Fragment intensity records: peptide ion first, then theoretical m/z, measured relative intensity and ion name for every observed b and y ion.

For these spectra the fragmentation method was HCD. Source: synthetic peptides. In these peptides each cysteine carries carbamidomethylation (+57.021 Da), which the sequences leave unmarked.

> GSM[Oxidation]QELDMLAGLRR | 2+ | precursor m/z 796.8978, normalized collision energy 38
145.0608 -> 5 b2+
175.1190 -> 100 y1+
408.7473 -> 83 y7++
466.2607 -> 6 y8++
501.3256 -> 7 y4+
522.8028 -> 20 y9++
572.3627 -> 11 y5+
651.3533 -> 5 y11++
685.4468 -> 6 y6+
816.4872 -> 30 y7+
931.5142 -> 10 y8+
1044.5983 -> 6 y9+
1173.6409 -> 5 y10+

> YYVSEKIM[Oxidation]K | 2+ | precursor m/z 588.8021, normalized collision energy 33
147.1128 -> 35 y1+
294.1482 -> 31 y2+
327.1339 -> 100 b2+
376.2046 -> 5 y6++
407.2323 -> 25 y3+
425.7388 -> 11 y7++
507.2704 -> 13 y8++
535.3272 -> 24 y4+
664.3698 -> 18 y5+
751.4019 -> 92 y6+
850.4703 -> 93 y7+
1013.5336 -> 17 y8+

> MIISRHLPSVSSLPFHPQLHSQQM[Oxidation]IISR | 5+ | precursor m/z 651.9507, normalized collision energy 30
175.1190 -> 5 y1+
245.1318 -> 34 b2+
262.1510 -> 15 y2+
369.7076 -> 39 b6++
375.2350 -> 24 y3+
426.2496 -> 47 b7++
485.2575 -> 4 y12+++
488.3191 -> 28 y4+
489.7555 -> 5 y8++
518.2921 -> 8 b9++
530.9438 -> 5 y13+++
567.8262 -> 5 b10++
601.3490 -> 20 b5+
612.3176 -> 43 y15+++
635.3545 -> 14 y5+
708.0336 -> 25 y18+++
711.4003 -> 20 b13++
727.3826 -> 86 y12++
738.4080 -> 97 b6+
741.0564 -> 6 y19+++
763.4131 -> 22 y6+
770.0671 -> 5 y20+++
795.9121 -> 16 y13++
802.4180 -> 18 y21+++
833.4609 -> 6 b15++
851.4920 -> 86 b7+
869.4463 -> 6 y14++
917.9727 -> 100 y15++
974.5147 -> 8 y16++
978.5037 -> 13 y8+
1018.0308 -> 14 y17++
1061.5468 -> 28 y18++
1115.5626 -> 8 y9+
1154.5969 -> 6 y20++

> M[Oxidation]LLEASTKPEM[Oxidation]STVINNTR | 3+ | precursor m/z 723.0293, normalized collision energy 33
175.1190 -> 15 y1+
261.1267 -> 100 b2+
276.1666 -> 2 y2+
374.2108 -> 92 b3+
390.2096 -> 5 y3+
503.2534 -> 13 b4+
504.2525 -> 26 y4+
574.2905 -> 2 b5+
617.3365 -> 38 y5+
639.3113 -> 34 y11++
703.3588 -> 26 y12++
716.4050 -> 24 y6+
753.8827 -> 9 y13++
797.3987 -> 30 y14++
817.4526 -> 18 y7+
832.9172 -> 53 y15++
889.4391 -> 10 b16++
897.4385 -> 77 y16++
904.4847 -> 31 y8+
953.9806 -> 67 y17++
987.5179 -> 10 b9+
1010.5226 -> 6 y18++
1051.5200 -> 9 y9+
1180.5626 -> 3 y10+
1277.6155 -> 100 y11+

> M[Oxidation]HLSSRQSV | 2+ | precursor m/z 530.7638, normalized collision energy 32
118.0863 -> 2 y1+
205.1183 -> 2 y2+
285.1016 -> 42 b2+
333.1768 -> 2 y3+
364.6790 -> 1 b6++
398.1856 -> 19 b3+
428.7083 -> 6 b7++
457.2462 -> 27 y8++
472.2244 -> 9 b8++
576.3100 -> 12 y5+
663.3420 -> 85 y6+
776.4261 -> 100 y7+
913.4850 -> 11 y8+